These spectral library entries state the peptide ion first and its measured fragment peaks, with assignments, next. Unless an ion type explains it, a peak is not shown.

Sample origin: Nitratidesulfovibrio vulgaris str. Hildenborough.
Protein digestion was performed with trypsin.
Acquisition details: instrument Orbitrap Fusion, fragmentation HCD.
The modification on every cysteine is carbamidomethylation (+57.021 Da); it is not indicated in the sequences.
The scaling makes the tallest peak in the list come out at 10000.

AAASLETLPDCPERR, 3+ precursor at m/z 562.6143
(115.087 7757) "a2"
(143.082 10000) "b2"
(175.120 1757) "y1"
(331.222 1934) "y2"
(359.178 5581) "y5^2"
(456.707 1261) "y7-NH3^2"
(465.219 4110) "y7^2"
(572.286 5812) "y9^2"
(627.802 2121) "y10-H2O^2"
(636.807 6237) "y10^2"
(637.307 8318) "y10^2 isotope"
(693.352 3861) "y11^2"
(717.351 2309) "y5"
(736.866 8110) "y12^2"
(737.368 9723) "y12^2 isotope"
(772.383 8960) "y13^2"
(912.405 3173) "y7-NH3"
Probability: 0.99